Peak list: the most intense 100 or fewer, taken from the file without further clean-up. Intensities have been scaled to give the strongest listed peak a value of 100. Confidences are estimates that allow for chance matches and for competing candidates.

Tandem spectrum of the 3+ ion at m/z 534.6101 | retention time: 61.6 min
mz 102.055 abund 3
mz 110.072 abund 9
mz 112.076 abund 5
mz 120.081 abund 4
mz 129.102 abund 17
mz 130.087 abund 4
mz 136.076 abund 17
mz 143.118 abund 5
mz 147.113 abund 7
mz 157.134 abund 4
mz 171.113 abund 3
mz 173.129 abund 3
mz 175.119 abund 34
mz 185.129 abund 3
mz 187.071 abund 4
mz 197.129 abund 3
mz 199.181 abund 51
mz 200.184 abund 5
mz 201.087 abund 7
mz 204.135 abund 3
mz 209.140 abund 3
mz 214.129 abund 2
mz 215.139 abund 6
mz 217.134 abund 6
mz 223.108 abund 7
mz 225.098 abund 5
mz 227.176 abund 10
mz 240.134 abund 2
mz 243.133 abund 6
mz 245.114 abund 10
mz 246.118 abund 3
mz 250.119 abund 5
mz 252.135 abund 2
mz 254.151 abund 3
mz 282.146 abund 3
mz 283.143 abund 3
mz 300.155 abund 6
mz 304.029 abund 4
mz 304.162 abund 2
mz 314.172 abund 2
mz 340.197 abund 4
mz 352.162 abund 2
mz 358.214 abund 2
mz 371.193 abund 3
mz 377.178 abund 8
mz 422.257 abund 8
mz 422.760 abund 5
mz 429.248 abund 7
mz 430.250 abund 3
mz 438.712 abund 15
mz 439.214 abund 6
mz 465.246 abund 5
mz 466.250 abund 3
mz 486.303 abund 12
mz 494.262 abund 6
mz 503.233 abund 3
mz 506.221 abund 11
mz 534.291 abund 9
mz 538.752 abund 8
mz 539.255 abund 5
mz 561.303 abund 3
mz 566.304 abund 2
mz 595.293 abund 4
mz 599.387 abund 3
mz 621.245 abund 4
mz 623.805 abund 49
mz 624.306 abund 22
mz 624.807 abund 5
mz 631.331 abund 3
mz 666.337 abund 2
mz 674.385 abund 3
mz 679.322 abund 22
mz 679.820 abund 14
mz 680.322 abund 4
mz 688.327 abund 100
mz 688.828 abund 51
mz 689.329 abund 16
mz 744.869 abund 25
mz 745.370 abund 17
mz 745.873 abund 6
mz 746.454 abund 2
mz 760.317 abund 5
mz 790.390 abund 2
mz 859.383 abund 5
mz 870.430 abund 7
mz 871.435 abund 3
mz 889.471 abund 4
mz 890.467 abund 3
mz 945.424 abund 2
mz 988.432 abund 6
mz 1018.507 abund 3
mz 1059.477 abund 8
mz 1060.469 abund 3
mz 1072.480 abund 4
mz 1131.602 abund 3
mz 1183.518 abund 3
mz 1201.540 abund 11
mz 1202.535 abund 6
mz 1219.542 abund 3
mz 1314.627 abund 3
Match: IIEGIAEVRDESDR
Estimated probability: 99%
Molecular formula: C66H112N20O26 | Theoretical neutral mass: 1600.8057 Da | Error: +1.8 ppm | Matched intensity: 67% | Bonds covered: 11 of 13 | Species: Helicobacter cinaedi | Observed mass: 1600.808 Da | Residues the ladder does not order: V8-R9, S12-D13
Fragment ions:
102.055 E immonium
143.118 int. GI-28
157.134 int. IA-28
171.113 int. GI
175.119 y(1)
185.129 int. IA
187.071 int. EG
199.181 a(2)
200.184 a(2) 13C
201.087 int. AE
215.139 int. IE-28
227.176 b(2)
243.133 int. IE
282.146 int. IEG-18
300.155 int. IEG
314.172 int. IAE
371.193 int. EGIA
377.178 y(3)
438.712 y(7)^2+
439.214 y(7)^2+ 13C
503.233 y(8)^2+
506.221 y(4)
538.752 y(9)^2+
539.255 y(9)^2+ 13C
595.293 y(10)^2+
621.245 y(5)
623.805 y(11)^2+
624.306 y(11)^2+ 13C
624.807 y(11)^2+ 13C2
679.322 y(12)-18^2+
679.820 y(12)-18^2+ 13C
680.322 y(12)-18^2+ 13C2
688.327 y(12)^2+
688.828 y(12)^2+ 13C
689.329 y(12)^2+ 13C2
744.869 y(13)^2+
745.370 y(13)^2+ 13C
745.873 y(13)^2+ 13C2
760.317 y(6)-17
988.432 y(8)-17
1059.477 y(9)-17

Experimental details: organism=Helicobacter cinaedi CCUG 18818 = ATCC BAA-847. Sample conditions: strain: ATCC BAA-847. The digesting enzyme was trypsin. MS instrument: Q Exactive HF.